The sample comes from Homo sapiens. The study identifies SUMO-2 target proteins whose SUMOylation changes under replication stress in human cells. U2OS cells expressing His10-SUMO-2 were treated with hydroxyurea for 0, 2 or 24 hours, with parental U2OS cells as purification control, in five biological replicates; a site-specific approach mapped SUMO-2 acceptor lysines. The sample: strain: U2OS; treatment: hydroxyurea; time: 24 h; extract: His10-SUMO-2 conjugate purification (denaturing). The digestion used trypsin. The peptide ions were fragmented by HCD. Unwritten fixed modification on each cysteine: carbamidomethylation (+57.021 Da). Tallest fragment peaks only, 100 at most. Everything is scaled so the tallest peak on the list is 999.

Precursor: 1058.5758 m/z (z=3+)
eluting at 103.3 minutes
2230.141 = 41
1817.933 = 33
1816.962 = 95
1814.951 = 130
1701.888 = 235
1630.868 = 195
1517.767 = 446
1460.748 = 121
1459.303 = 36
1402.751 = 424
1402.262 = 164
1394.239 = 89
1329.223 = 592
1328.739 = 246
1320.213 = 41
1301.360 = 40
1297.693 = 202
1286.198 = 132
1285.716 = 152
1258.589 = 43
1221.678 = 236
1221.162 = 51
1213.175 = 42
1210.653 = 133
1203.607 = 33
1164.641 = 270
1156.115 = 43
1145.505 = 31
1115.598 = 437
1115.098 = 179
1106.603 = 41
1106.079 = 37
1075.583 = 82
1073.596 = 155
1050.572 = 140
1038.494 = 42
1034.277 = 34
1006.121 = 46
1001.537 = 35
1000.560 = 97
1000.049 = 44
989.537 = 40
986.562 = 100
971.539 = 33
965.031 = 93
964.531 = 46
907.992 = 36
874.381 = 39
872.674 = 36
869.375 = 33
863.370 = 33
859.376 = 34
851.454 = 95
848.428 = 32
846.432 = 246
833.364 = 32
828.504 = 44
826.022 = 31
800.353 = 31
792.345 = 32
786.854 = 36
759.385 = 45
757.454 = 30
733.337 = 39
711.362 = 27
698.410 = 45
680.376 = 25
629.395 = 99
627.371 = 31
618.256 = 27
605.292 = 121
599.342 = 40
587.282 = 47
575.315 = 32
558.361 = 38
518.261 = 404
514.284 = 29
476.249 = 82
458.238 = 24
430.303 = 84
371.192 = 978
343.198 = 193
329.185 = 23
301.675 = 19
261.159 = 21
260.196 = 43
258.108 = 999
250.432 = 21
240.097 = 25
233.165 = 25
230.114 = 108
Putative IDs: {"[Carbamyl]-DVLFSQLVETALLALGYSHSSAAQAQGIIK": "strong"}
Elemental formula: C142H229N37O45
Share of listed intensity explained: 67%
Protein match: DNA-binding protein SATB2 (SATB2, Q9UPW6)
Species: Homo sapiens
Observed mass: 3172.706 Da
Order not fixed by the main ion series: D1-V2, S21-A22, G27-I28, I29-K30
Marked peaks: 258.108 b2, 371.192 b3, 1517.767 y15, 1115.598 y22++ isotope, 518.261 b4, 1164.641 y23++, 846.432 b7, 1701.888 y17, 1297.693 y13, 1630.868 y16, 343.198 a3, 1115.098 y22++, 1402.262 y27++, 1073.596 y11, 1050.572 y21++, 1210.653 y12, 1814.951 y18, 1460.748 y14, 605.292 b5, 230.114 a2, 986.562 y10, 629.395 y6, 851.454 y17++, 965.031 y19++ isotope, 430.303 y4, 476.249 LFSQ internal, 1221.162 y24++, 587.282 b5-H2O, 964.531 y19++, 759.385 y15++, 1000.049 y20++, 828.504 y8, 260.196 y2, 1156.115 y23-NH3++, 1320.213 y26-NH3++, 558.361 y5, 1106.079 y22-H2O++, 907.992 y18++, 757.454 y7, 240.097 b2-H2O, 233.165 LF-CO internal, 329.185 SQL internal, 261.159 LF internal